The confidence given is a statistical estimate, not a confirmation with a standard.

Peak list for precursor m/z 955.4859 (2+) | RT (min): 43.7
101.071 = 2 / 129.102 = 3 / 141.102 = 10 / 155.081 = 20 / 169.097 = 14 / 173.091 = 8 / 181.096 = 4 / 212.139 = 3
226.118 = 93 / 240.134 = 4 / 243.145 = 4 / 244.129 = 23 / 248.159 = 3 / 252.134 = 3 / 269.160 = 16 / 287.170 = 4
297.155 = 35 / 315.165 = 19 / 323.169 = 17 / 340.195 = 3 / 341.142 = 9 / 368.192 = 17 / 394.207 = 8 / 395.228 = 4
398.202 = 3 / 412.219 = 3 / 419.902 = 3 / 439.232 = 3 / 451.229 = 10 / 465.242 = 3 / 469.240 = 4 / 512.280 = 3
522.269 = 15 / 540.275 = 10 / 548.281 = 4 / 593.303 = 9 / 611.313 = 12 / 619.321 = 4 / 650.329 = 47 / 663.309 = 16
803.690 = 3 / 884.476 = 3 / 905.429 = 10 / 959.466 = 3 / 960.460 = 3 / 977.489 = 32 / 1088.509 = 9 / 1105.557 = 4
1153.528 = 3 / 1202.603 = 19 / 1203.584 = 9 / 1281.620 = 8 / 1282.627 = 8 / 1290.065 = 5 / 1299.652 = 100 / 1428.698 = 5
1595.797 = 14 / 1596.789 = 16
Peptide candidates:
1. ATAAPAGAPPQPQDLEFTK 0.99
Monoisotopic mass: 1908.9581 Da
Error: -0.5 ppm
Share of listed intensity explained: 83%
Backbone bonds with an ion: 11 of 18
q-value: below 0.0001
Measured neutral mass: 1908.957 Da
Residues whose order the peaks leave open: A1-T2, A6-G7, P12-E16, T18-K19
What each peak is:
101.071 = 2 <Q immonium> / 129.102 = 3 <y(1)-H2O> / 141.102 = 10 <internal AP-CO> / 155.081 = 20 <b(2)-H2O> / 169.097 = 14 <internal AP> / 173.091 = 8 <b(2)> / 181.096 = 4 <unknown> / 212.139 = 3 <unknown>
226.118 = 93 <b(3)-H2O> / 240.134 = 4 <internal AAP> / 243.145 = 4 <unknown> / 244.129 = 23 <b(3)> / 248.159 = 3 <y(2)> / 252.134 = 3 <unknown> / 269.160 = 16 <unknown> / 287.170 = 4 <a(4)>
297.155 = 35 <b(4)-H2O> / 315.165 = 19 <b(4)> / 323.169 = 17 <internal PPQ> / 340.195 = 3 <unknown> / 341.142 = 9 <internal PQD> / 368.192 = 17 <unknown> / 394.207 = 8 <b(5)-H2O> / 395.228 = 4 <y(3)>
398.202 = 3 <unknown> / 412.219 = 3 <b(5)> / 419.902 = 3 <unknown> / 439.232 = 3 <unknown> / 451.229 = 10 <internal PQPQ> / 465.242 = 3 <b(6)-H2O> / 469.240 = 4 <unknown> / 512.280 = 3 <a(7)>
522.269 = 15 <b(7)-H2O> / 540.275 = 10 <b(7)> / 548.281 = 4 <internal PPQPQ> / 593.303 = 9 <b(8)-H2O> / 611.313 = 12 <b(8)> / 619.321 = 4 <unknown> / 650.329 = 47 <y(11)(2+)> / 663.309 = 16 <internal PPQPQD>
803.690 = 3 <unknown> / 884.476 = 3 <unknown> / 905.429 = 10 <unknown> / 959.466 = 3 <unknown> / 960.460 = 3 <y(8)-NH3> / 977.489 = 32 <y(8)> / 1088.509 = 9 <unknown> / 1105.557 = 4 <y(9)>
1153.528 = 3 <unknown> / 1202.603 = 19 <y(10)> / 1203.584 = 9 <unknown> / 1281.620 = 8 <unknown> / 1282.627 = 8 <y(11)-NH3> / 1290.065 = 5 <unknown> / 1299.652 = 100 <y(11)> / 1428.698 = 5 <unknown>
1595.797 = 14 <y(15)> / 1596.789 = 16 <y(15) M+1>

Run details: Sample from Homo sapiens. Experimental condition: strain: HepG2; material: cells; genotype: FLAG-tagged Fam20C overexpression; extract: anti-FLAG immunoprecipitation, in-gel digest. The proteins underwent trypsin digestion. Run on Q Exactive, fragmented with HCD.